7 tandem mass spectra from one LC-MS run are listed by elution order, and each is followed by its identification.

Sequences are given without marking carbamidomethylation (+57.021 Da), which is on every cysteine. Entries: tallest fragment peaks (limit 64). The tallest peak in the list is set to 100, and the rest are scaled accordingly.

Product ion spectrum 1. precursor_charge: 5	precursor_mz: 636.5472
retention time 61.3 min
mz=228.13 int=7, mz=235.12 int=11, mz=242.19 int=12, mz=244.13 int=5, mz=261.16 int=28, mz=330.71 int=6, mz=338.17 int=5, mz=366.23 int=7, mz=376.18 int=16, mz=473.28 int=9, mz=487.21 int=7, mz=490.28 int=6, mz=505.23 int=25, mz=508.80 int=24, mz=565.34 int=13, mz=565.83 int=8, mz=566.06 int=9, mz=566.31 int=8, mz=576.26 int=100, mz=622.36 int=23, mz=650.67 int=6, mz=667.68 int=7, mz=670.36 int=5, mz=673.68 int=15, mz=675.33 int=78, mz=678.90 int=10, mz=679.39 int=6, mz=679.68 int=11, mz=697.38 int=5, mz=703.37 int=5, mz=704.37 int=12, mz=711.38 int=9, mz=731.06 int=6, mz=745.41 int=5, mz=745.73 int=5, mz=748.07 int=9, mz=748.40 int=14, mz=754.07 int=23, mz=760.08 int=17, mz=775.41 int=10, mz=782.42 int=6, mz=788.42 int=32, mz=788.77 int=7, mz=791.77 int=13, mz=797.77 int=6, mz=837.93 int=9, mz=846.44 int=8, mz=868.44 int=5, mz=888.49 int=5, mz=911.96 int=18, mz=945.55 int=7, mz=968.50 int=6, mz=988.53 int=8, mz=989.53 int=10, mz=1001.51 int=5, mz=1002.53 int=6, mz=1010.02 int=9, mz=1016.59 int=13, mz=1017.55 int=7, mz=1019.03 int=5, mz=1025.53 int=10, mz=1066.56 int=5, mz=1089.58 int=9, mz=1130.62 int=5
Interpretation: IKPHALAVDALNLMQSHHITSLLVAEDNK
P(correct): 0.99
Assigned peaks:
261.16 y2
376.18 y3
505.23 y4
576.26 y5
675.33 y6
338.17 y6++
788.42 y7
988.53 y9
1089.58 y10
670.36 y12++
846.44 y15++
911.96 y16++
968.50 y17++
1025.53 y18++
242.19 b2
330.71 b6++
366.23 b7++
945.55 b9
473.28 b9++
1016.59 b10
508.80 b10++
565.34 b11++
622.36 b12++
678.90 b13++
697.38 b19+++
760.08 b21+++
797.77 b22+++
244.13 y2-NH3
487.21 y4-H2O
837.93 y15-NH3++
228.13 int(LN)
235.12 int(PH)
490.28 int(PHALA)

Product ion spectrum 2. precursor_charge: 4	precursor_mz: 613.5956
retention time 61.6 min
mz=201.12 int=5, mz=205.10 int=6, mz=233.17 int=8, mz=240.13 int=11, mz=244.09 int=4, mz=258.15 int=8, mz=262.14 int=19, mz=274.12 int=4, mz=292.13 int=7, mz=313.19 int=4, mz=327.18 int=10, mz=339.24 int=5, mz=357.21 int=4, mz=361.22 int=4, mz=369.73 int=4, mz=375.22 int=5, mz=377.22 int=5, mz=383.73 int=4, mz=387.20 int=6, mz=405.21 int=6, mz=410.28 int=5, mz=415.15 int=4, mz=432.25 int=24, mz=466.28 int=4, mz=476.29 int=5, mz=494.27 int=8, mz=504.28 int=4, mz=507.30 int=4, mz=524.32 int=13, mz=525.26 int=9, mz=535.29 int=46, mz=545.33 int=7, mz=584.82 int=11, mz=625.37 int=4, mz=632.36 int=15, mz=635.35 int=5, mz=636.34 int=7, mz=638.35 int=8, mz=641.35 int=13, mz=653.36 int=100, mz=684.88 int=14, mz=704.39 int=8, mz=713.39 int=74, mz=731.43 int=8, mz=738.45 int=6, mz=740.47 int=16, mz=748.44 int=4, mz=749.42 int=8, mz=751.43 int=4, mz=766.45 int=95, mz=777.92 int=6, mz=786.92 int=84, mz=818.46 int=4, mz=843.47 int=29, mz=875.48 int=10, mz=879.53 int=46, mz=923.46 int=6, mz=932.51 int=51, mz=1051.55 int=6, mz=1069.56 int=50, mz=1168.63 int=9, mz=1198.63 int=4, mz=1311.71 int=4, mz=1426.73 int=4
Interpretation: KPLANELLFGSLVHGGSVSIGLDK
P(correct): 0.99
Assigned peaks:
262.14 y2
375.22 y3
432.25 y4
545.33 y5
632.36 y6
731.43 y7
818.46 y8
875.48 y9
932.51 y10
1069.56 y11
535.29 y11++
1168.63 y12
584.82 y12++
684.88 y14++
713.39 y15++
786.92 y16++
843.47 y17++
339.24 b3
410.28 b4
524.32 b5
653.36 b6
327.18 b6++
766.45 b7
383.73 b7++
879.53 b8
507.30 b14+++
357.21 y3-H2O
1051.55 y11-H2O
704.39 y15-H2O++
777.92 y16-H2O++
635.35 b6-H2O
748.44 b7-H2O
749.42 b7-NH3
751.43 b14-H2O++
625.37 a6
738.45 a7
201.12 int(SL)
205.10 int(FG)
240.13 int(GSL-H2O)
244.09 int(NE)
258.15 int(GSL)
274.12 int(FGS-H2O)
292.13 int(FGS)
405.21 int(LFGS)
525.26 int(PLANE)
638.35 int(PLANEL)

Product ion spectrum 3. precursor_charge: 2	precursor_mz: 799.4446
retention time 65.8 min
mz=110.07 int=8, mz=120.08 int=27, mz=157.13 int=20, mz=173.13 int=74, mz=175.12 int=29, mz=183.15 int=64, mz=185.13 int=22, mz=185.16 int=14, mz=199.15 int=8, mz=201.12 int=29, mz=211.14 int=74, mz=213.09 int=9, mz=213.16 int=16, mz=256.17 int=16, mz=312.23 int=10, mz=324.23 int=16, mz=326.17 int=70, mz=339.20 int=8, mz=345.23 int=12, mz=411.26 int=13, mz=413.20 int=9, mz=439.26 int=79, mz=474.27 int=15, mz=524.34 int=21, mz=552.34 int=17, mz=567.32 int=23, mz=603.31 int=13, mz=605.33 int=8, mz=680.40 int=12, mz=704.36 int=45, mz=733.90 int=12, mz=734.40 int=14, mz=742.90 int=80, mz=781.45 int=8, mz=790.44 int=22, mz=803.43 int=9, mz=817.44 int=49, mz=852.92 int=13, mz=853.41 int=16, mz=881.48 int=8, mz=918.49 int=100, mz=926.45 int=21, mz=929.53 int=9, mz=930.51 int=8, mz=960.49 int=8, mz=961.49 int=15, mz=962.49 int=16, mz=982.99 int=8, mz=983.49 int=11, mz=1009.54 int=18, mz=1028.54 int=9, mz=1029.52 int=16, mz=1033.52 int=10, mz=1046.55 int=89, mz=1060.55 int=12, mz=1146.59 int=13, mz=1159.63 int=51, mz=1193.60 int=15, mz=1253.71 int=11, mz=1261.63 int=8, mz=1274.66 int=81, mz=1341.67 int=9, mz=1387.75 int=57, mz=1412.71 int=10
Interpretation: LPLDLQTLTEEAVR
P(correct): 0.99
Assigned peaks:
175.12 y1
345.23 y3
474.27 y4
603.31 y5
704.36 y6
817.44 y7
918.49 y8
1046.55 y9
1159.63 y10
1274.66 y11
1387.75 y12
742.90 y13++
211.14 b2
324.23 b3
439.26 b4
552.34 b5
680.40 b6
781.45 b7
1028.54 y9-H2O
1029.52 y9-NH3
733.90 y13-H2O++
183.15 a2
411.26 a4
524.34 a5
790.44 parent-H2O++
326.17 int(PLD)
567.32 int(PLDLQ)
734.40 y13-H2O++ iso1
Probably co-isolated: SIETLFTNDLDHGAYISETLR, charge 3, m/z 799.07; its peaks: b2 201.12, y5 605.33, y7 881.48, y9 1009.54, y10 1146.59, y11 1261.63

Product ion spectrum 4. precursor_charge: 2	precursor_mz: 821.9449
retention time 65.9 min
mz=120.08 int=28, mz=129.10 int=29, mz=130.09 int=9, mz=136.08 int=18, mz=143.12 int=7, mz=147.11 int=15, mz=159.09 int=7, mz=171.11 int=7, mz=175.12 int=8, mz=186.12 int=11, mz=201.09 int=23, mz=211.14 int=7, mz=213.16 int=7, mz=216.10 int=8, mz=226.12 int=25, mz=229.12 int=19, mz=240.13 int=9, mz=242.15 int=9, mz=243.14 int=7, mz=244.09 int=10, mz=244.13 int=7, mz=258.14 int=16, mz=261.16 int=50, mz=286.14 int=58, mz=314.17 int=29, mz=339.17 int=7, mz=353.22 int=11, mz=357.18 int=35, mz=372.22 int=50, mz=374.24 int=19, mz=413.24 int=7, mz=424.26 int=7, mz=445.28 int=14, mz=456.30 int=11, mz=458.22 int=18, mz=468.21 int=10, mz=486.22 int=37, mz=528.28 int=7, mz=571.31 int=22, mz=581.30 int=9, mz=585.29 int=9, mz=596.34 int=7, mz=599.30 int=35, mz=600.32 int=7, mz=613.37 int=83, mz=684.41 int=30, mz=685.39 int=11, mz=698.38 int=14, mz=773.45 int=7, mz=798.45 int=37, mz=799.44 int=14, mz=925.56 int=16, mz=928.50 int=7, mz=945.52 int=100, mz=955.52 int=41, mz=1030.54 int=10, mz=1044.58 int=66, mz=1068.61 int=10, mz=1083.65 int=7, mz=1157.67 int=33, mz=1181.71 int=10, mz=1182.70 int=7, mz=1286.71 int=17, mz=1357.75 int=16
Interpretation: DGIAELVFNAPAAINK
P(correct): 0.99
Assigned peaks:
147.11 y1
261.16 y2
374.24 y3
445.28 y4
613.37 y6
684.41 y7
798.45 y8
945.52 y9
1044.58 y10
1157.67 y11
1286.71 y12
1357.75 y13
286.14 b3
357.18 b4
486.22 b5
599.30 b6
698.38 b7
129.10 y1-H2O
130.09 y1-NH3
244.13 y2-NH3
596.34 y6-NH3
928.50 y9-NH3
339.17 b4-H2O
468.21 b5-H2O
581.30 b6-H2O
258.14 a3
571.31 a6
143.12 int(GI-CO)
171.11 int(GI)
201.09 int(AE)
213.16 int(LV)
240.13 int(APA)
242.15 int(GIA)
243.14 int(EL)
314.17 int(IAE)
353.22 int(PAAI)
413.24 int(AELV)
120.08 F immonium
799.44 y8 iso1
Probably co-isolated: LDAGTGIVWQQLAGKPIIMVPQK, charge 3, m/z 821.80; its peaks: b2 229.12, y3 372.22, b5 458.22, y8 925.56, y11 1181.71

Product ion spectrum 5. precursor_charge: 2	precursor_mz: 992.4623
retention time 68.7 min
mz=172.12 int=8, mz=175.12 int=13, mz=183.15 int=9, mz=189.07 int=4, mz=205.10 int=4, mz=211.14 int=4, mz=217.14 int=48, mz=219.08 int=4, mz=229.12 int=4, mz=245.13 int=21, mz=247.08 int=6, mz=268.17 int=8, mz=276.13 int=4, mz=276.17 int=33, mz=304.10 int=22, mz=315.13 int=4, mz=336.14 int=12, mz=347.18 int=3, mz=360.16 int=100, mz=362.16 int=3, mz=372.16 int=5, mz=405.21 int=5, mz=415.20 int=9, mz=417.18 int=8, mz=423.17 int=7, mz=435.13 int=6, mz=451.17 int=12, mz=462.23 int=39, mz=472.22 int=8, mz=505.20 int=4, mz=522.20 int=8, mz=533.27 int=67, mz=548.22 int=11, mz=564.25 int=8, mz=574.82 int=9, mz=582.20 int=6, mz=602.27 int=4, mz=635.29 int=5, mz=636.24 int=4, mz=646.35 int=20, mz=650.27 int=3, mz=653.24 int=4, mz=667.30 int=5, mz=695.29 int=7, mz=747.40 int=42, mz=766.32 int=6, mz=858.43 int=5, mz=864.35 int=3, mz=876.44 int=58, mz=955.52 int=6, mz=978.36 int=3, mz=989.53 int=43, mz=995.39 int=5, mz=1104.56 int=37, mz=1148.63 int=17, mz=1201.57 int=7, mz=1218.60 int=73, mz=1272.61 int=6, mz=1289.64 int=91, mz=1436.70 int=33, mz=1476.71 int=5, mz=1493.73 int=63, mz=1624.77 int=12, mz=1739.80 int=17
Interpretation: MLDMGFANDIETIAGETR
P(correct): 0.99
Assigned peaks:
175.12 y1
276.17 y2
405.21 y3
462.23 y4
533.27 y5
646.35 y6
747.40 y7
876.44 y8
989.53 y9
1104.56 y10
1218.60 y11
1289.64 y12
1436.70 y13
1493.73 y14
1624.77 y15
1739.80 y16
245.13 b2
360.16 b3
548.22 b5
695.29 b6
766.32 b7
995.39 b9
858.43 y8-H2O
1201.57 y11-NH3
1272.61 y12-NH3
1476.71 y14-NH3
978.36 b9-NH3
217.14 a2
667.30 a6
189.07 int(MG)
205.10 int(GF)
219.08 int(DM-CO)
229.12 int(LD)
247.08 int(DM)
276.13 int(GFA)
304.10 int(DMG)
336.14 int(MGF)
417.18 int(LDMG)
451.17 int(DMGF)

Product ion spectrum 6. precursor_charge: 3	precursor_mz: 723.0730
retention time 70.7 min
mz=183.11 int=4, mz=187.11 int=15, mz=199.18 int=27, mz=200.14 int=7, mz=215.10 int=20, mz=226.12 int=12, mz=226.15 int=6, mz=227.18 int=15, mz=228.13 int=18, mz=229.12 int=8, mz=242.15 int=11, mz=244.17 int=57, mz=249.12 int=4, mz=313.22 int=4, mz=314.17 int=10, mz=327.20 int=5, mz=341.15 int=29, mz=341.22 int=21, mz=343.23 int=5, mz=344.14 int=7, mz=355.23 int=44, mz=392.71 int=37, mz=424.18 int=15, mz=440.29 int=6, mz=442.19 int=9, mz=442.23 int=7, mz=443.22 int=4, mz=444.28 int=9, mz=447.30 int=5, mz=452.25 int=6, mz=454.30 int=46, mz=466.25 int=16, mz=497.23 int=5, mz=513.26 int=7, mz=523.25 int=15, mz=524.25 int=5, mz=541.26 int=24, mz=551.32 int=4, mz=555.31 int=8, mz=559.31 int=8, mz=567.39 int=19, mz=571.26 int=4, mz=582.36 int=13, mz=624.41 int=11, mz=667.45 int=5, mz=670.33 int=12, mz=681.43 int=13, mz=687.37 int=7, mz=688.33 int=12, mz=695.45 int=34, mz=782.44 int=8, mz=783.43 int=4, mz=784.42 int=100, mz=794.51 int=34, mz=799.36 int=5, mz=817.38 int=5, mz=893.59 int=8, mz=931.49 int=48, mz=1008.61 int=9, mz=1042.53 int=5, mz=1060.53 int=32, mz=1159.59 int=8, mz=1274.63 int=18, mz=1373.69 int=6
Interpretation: IIQVIGAVVDVEFPQDTVPK
P(correct): 0.99
Assigned peaks:
244.17 y2
343.23 y3
444.28 y4
559.31 y5
687.37 y6
784.42 y7
392.71 y7++
931.49 y8
466.25 y8++
1060.53 y9
1159.59 y10
1274.63 y11
1373.69 y12
227.18 b2
355.23 b3
454.30 b4
567.39 b5
624.41 b6
695.45 b7
794.51 b8
893.59 b9
1008.61 b10
226.15 y2-H2O
1042.53 y9-H2O
199.18 a2
667.45 a7
187.11 int(VD-CO)
200.14 int(QV-CO)
215.10 int(VD)
226.12 int(PQ)
228.13 int(QV)
229.12 int(VE)
242.15 int(IQ)
314.17 int(VVD)
327.20 int(GAVV)
341.15 int(PQD)
341.22 int(IQV)
344.14 int(DVE)
442.19 int(PQDT)
443.22 int(VDVE)
541.26 int(PQDTV)

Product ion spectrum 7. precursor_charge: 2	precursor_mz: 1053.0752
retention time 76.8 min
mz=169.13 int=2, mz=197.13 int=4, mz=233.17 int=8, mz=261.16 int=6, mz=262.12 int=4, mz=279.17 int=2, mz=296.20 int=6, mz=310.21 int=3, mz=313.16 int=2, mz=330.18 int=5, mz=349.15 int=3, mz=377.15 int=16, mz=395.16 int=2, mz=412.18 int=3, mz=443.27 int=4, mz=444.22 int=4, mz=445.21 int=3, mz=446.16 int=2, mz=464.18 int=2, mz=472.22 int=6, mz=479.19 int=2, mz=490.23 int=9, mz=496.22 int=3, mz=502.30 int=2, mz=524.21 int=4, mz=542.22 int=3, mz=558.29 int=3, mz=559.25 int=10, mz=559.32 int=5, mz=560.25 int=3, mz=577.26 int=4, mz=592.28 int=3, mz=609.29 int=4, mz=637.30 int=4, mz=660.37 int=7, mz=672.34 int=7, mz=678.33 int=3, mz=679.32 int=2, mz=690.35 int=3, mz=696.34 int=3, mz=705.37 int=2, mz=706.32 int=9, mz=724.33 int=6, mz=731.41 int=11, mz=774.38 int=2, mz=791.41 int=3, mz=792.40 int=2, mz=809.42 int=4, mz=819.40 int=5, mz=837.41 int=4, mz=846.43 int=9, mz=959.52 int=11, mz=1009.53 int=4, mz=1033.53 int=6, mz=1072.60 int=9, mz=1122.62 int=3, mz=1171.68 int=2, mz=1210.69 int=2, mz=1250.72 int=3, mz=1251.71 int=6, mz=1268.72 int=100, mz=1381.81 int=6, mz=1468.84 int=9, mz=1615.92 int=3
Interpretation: LFGGDFSIPVILDATGNQLK
P(correct): 0.90
Assigned peaks:
502.30 y4
559.32 y5
660.37 y6
731.41 y7
846.43 y8
959.52 y9
1072.60 y10
1171.68 y11
1268.72 y12
1381.81 y13
1468.84 y14
1615.92 y15
261.16 b2
490.23 b5
637.30 b6
724.33 b7
837.41 b8
1033.53 b10
1250.72 y12-H2O
1251.71 y12-NH3
472.22 b5-H2O
706.32 b7-H2O
819.40 b8-H2O
233.17 a2
696.34 a7
809.42 a8
169.13 int(PV-CO)
197.13 int(PV)
262.12 int(FGG)
310.21 int(IPV)
377.15 int(FGGD)

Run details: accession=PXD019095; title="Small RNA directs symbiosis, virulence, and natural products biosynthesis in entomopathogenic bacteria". Organism: Photorhabdus laumondii. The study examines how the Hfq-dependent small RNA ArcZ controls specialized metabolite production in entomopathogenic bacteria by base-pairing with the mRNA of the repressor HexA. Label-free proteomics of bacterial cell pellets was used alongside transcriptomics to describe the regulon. The proteins underwent trypsin digestion. Data were collected on Q Exactive.